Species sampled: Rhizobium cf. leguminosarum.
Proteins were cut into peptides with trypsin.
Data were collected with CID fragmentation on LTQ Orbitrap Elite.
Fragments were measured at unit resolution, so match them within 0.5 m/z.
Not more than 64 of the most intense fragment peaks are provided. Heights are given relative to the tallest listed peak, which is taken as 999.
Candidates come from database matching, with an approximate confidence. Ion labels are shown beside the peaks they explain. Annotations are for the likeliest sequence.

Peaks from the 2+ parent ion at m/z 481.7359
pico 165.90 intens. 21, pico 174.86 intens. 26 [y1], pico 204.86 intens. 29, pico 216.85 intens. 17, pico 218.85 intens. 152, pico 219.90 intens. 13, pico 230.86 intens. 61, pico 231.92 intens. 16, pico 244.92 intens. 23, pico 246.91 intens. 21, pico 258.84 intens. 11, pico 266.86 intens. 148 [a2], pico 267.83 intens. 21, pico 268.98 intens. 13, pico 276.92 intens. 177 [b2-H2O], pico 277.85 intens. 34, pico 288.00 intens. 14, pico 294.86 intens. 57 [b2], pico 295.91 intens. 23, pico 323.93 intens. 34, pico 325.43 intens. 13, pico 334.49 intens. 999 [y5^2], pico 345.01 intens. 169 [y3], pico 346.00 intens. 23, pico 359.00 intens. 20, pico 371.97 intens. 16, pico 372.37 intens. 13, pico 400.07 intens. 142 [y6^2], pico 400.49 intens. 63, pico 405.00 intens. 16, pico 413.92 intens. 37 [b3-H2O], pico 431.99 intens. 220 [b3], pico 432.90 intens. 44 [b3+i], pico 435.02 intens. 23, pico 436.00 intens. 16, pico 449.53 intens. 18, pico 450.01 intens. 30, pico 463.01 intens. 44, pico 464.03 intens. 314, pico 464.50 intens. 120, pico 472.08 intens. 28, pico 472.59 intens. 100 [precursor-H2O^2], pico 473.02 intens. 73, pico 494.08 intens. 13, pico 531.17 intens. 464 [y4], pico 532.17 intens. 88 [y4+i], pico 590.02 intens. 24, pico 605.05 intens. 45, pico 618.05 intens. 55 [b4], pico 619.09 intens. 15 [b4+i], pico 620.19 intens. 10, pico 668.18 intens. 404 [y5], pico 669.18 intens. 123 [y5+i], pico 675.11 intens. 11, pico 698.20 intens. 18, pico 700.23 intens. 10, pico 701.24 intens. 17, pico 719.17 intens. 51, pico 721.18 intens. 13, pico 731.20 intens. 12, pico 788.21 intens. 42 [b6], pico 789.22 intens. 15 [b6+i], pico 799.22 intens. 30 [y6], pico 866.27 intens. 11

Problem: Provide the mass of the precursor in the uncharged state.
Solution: 961.457 Da, obtained as 2 × (m/z − 1.00728).

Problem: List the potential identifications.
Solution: YMHWGIR
Match confidence: 99%
Close rivals: none

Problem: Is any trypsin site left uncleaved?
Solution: Missed sites: 0.